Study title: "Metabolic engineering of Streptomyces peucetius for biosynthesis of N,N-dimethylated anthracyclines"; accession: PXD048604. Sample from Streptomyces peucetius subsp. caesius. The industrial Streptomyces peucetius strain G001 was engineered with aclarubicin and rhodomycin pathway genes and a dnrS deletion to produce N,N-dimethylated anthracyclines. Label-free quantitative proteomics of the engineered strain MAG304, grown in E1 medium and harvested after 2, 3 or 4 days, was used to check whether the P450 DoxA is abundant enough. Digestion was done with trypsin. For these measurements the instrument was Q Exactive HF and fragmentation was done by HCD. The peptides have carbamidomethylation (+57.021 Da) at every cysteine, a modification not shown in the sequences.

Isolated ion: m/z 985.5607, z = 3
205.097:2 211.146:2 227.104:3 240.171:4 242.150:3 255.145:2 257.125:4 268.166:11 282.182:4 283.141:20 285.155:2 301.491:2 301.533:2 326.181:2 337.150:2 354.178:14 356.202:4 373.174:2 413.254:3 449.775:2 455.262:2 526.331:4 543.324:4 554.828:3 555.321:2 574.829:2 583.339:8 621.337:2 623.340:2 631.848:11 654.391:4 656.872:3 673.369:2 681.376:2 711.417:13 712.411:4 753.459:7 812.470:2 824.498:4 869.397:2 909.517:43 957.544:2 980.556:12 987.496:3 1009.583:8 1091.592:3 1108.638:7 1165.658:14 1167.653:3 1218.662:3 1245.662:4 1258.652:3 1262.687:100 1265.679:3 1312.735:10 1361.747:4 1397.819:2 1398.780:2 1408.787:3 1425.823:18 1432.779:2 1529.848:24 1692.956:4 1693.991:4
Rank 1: KGNILQVAGQVGFLPAVPGQAPTPAGPTLR - very high, 99%
Share of listed intensity explained: 87%
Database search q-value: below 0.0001
Neutral mass: 2953.660 Da
Residues the ladder does not order: K1-I4, G9-Q10, P18-Q20, P24-A25, G26-R30
Interpreted peaks:
y5	543.324
y7	711.417
y8	812.470
y9	909.517
y9^2+	455.262
y10	980.556
y13	1262.687
y13^2+	631.848
y14	1361.747
y14^2+	681.376
y15	1432.779
y16	1529.848
b4	413.254
b5	526.331
b6	654.391
b7	753.459
b8	824.498
b10	1009.583
b11	1108.638
b11^2+	554.828
b12	1165.658
b12^2+	583.339
b13	1312.735
b13^2+	656.872
b14	1425.823
b17	1692.956
y11-NH3	1091.592
y13-NH3	1245.662
y13-NH3^2+	623.340
b3-NH3	283.141
b12-NH3^2+	574.829
b14-NH3	1408.787
a14	1397.819
int GF	205.097
int LP	211.146
int LQ	242.150
int AGQ	257.125
int PAV	268.166
int LPA	282.182
int GNI	285.155
int PGQA	354.178